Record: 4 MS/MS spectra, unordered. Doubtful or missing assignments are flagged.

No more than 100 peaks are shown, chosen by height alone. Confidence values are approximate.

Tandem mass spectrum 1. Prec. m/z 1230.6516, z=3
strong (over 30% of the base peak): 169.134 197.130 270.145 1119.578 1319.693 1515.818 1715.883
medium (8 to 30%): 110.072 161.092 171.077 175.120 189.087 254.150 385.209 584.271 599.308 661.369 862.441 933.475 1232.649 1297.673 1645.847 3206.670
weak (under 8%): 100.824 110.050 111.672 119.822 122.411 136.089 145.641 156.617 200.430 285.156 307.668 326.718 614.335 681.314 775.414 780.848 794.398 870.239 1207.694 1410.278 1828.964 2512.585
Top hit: STVPVGTNDLINGLITEHLAEPVSISVASNPEFLR - 90%
Fragment ions: 110.072 -> immonium H; 136.089 -> y2-NH3^2; 161.092 -> a2; 169.134 -> internal-VP-CO; 171.077 -> b2-H2O; 175.120 -> y1; 189.087 -> b2; 197.130 -> internal-VP; 254.150 -> internal-PVG; 270.145 -> b3-H2O; 285.156 -> internal-ING; 385.209 -> b4; 584.271 -> internal-PVGTND; 661.369 -> y5; 775.414 -> y6; 862.441 -> y7; 933.475 -> y8; 1119.578 -> y10; 1232.649 -> y11; 1319.693 -> y12; 1410.278 -> y26^2; 1515.818 -> y14; 1715.883 -> y16; 1828.964 -> y17; 3206.670 -> y30

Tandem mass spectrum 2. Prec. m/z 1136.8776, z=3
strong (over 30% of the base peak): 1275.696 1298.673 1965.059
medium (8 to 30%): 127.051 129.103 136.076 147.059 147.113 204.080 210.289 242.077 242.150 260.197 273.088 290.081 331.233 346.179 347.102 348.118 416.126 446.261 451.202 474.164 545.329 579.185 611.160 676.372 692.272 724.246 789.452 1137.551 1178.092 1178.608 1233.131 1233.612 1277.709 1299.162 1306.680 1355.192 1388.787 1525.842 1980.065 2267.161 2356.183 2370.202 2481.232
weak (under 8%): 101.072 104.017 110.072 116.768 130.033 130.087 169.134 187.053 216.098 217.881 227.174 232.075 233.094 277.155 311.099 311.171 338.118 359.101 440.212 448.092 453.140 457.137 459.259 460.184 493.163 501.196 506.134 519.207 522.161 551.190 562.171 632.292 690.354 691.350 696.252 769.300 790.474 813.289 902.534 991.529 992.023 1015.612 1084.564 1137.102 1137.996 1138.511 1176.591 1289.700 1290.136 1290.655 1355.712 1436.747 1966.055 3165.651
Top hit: GC[+71.0371]DC[+71.0371]YIIQSTSDP[+15.9949]VNEHIMELLIMVDALK - 40% / GC[+71.0371]DC[+71.0371]YIIQSTSDPVNEHIM[+15.9949]ELLIMVDALK - 30% / GC[+71.0371]DC[+71.0371]YIIQSTSDPVNEH[+15.9949]IMELLIMVDALK - 15%
The site of the modification is ambiguous.
Fragment ions for the first candidate: 101.072 -> immonium Q; 110.072 -> immonium H; 129.103 -> y1-H2O; 130.087 -> y1-NH3; 136.076 -> immonium Y; 147.113 -> y1; 204.080 -> a2; 232.075 -> b2; 260.197 -> y2; 331.233 -> y3; 347.102 -> b3; 446.261 -> y4; 451.202 -> internal-C[+71.0371]YI; 545.329 -> y5; 676.372 -> y6; 789.452 -> y7; 902.534 -> y8; 1015.612 -> y9; 1275.696 -> y11; 1306.680 -> y23^2; 1388.787 -> y12; 1525.842 -> y13; 2267.161 -> y20-NH3; 2481.232 -> y22-H2O

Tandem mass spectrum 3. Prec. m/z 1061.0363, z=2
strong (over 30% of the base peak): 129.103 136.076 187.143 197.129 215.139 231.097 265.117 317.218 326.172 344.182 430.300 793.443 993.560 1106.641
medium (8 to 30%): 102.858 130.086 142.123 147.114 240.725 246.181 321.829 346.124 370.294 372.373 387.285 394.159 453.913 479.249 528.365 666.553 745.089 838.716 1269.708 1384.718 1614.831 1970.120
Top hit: ITEYTEDYISLFTDLAVK - 99%
Fragment ions: 129.103 -> y1-H2O; 130.086 -> y1-NH3; 136.076 -> immonium Y; 147.114 -> y1; 187.143 -> a2; 197.129 -> b2-H2O; 215.139 -> b2; 231.097 -> internal-TE; 246.181 -> y2; 265.117 -> internal-YT; 317.218 -> y3; 326.172 -> b3-H2O; 344.182 -> b3; 346.124 -> internal-TED; 394.159 -> internal-TEY; 430.300 -> y4; 793.443 -> y7; 993.560 -> y9; 1106.641 -> y10; 1269.708 -> y11; 1384.718 -> y12; 1614.831 -> y14

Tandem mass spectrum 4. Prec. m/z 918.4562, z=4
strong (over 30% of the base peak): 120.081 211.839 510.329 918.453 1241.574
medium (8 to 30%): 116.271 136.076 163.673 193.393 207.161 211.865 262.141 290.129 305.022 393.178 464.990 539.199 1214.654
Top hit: SPLLVGLGDTFNVVASDAMAMLQVTNEYVELMDK - 60%
Fragment ions: 120.081 -> immonium F; 136.076 -> immonium Y; 262.141 -> y2; 393.178 -> y3; 510.329 -> b5; 918.453 -> p^4; 1214.654 -> b12; 1241.574 -> y10

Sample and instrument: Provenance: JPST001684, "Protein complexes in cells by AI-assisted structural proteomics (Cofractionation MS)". Organism: Bacillus subtilis subsp. subtilis str. 168. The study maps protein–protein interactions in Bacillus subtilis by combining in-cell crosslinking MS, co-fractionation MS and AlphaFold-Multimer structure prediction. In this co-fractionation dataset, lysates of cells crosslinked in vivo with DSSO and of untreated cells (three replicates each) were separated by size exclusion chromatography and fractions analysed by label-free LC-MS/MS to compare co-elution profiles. Digestion was done with trypsin. The spectra were recorded on Q Exactive.